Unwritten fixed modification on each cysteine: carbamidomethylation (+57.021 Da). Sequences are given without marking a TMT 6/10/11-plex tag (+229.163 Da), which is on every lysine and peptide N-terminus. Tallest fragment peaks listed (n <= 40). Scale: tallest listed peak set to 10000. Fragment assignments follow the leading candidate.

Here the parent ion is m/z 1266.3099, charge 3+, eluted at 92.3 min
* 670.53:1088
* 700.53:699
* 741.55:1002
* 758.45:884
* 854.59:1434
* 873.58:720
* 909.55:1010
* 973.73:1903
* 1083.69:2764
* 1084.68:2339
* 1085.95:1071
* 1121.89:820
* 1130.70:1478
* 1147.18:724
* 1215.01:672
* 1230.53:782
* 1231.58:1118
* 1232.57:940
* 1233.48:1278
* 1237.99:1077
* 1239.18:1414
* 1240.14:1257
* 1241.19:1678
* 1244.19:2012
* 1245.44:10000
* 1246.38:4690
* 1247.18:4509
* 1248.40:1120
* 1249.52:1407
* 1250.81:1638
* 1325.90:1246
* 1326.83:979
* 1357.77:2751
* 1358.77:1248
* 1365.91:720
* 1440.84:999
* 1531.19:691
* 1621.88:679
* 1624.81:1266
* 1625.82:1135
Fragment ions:
m/z 758.45: y5
m/z 873.58: y6
m/z 1621.88: y11
m/z 1121.89: y16^2
m/z 1357.77: y20^2
m/z 670.53: b4
m/z 741.55: b5
m/z 854.59: b6
m/z 1083.69: b8
m/z 1440.84: b11
m/z 973.73: b15^2
m/z 1084.68: b8 13C
Shortlist:
#1 VEIVAINDPFIDLNYMVYM[Oxidation]FQYDSTHGK 75%
#2 VEIVAINDPFIDLNYM[Oxidation]VYMFQYDSTHGK 15%
Positional isomers that this scan does not fully resolve.
Observed mass: 3795.908 Da

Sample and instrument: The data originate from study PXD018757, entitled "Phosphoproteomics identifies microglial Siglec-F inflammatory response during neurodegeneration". Sample from Mus musculus. Sample conditions: method: TMT labelled, phosphopeptide enrichment, LC-MS/MS. Proteins were digested with trypsin. Method used for fragmentation: CID. Low-resolution MS/MS; allow 0.5 m/z on fragment masses.